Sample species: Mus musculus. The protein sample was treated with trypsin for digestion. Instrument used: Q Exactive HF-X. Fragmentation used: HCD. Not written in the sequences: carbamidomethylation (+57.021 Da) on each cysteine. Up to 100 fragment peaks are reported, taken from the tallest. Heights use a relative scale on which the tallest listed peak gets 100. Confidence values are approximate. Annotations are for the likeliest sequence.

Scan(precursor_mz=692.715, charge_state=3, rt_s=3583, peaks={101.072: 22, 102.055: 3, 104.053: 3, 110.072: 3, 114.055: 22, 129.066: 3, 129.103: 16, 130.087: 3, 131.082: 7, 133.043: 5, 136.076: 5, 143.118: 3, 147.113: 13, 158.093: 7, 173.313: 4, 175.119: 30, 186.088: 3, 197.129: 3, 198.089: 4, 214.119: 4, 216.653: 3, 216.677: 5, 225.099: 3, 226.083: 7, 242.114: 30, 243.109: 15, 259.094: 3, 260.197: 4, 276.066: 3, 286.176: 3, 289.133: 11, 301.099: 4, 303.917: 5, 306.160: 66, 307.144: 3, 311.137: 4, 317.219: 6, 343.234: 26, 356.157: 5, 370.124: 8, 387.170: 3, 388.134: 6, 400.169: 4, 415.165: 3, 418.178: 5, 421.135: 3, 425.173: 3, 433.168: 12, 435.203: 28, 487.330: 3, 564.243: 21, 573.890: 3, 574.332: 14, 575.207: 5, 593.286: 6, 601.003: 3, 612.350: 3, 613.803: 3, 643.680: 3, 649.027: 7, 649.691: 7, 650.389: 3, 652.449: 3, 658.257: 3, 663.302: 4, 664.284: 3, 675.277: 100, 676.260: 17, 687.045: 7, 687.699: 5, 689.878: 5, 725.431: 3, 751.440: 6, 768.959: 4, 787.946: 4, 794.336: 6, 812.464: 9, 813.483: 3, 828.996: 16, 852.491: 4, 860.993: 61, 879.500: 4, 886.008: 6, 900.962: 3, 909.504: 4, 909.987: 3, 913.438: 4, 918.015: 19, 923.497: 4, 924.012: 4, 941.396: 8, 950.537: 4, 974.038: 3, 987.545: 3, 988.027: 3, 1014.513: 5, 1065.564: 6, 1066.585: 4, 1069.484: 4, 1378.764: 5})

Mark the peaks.
101.072 imm Q, 102.055 imm E, 104.053 imm M, 114.055 b1, 129.103 y1-H2O, 130.087 y1-NH3, 147.113 y1, 214.119 a2, 242.114 b2, 343.234 y3, 356.157 b3, 435.203 b4-H2O, 573.890 y10(2+), 574.332 y15(3+), 612.350 y16(3+), 687.045 parent-NH3(3+), 812.464 y14(2+), 828.996 y15-CH4SO(2+), 860.993 y15(2+), 909.504 y16-NH3(2+), 918.015 y16(2+)

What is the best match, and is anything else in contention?
(ac)-AQNPSNM(ox)EPLRKPLVPVK
Assignment confidence: secure, 99%
Probable co-eluting peptide: ASCDAQTYGIGLK [z=2] - 260.197 y2, 317.219 y3, 650.389 y6, 751.440 y7, 879.500 y8, 950.537 y9, 1065.564 y10